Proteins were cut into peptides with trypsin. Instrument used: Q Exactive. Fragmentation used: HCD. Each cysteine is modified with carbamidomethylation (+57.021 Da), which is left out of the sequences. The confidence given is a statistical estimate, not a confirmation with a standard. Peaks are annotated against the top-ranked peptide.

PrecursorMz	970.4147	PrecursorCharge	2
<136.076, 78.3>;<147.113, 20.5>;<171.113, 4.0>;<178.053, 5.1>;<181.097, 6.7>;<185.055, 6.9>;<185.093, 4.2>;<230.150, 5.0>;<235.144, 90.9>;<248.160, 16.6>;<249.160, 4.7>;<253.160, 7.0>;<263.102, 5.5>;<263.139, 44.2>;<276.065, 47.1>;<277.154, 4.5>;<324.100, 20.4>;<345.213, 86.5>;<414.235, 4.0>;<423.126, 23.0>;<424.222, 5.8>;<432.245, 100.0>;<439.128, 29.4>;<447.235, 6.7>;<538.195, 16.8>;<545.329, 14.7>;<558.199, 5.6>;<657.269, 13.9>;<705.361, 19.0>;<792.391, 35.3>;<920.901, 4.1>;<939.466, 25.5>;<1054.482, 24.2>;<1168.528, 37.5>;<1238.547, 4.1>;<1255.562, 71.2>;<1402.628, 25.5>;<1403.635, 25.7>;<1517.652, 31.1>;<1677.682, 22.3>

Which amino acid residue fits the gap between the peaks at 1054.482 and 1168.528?
Difference 114.046, in line with asparagine (N) (residue mass 114.043).

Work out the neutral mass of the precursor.
Taking the proton mass 1.00728 off the m/z and then multiplying by 2 gives 1938.815 Da.

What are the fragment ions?
immonium Y = 136.08 | y1 = 147.11 | SP internal = 185.09 | y2-H2O = 230.15 | a2 = 235.14 | y2 = 248.16 | DF internal = 263.10 | b2 = 263.14 | CD internal = 276.07 | YC internal = 324.10 | y3 = 345.21 | y4-H2O = 414.24 | y4 = 432.25 | YCD internal = 439.13 | b4 = 538.20 | y5 = 545.33 | y6 = 705.36 | y7 = 792.39 | y8 = 939.47 | y9 = 1054.48 | y10 = 1168.53 | y11 = 1255.56 | y12 = 1402.63 | y12 isotope = 1403.64 | y13 = 1517.65 | y14 = 1677.68

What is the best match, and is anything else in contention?
VYCDFSNDFSCISPTK
How sure: 0.99
Competing matches: nothing close

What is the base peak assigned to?
That's y4 at m/z 432.245, in other words the last 4 residues (SPTK), charge 1+.

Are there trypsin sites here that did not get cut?
None were missed.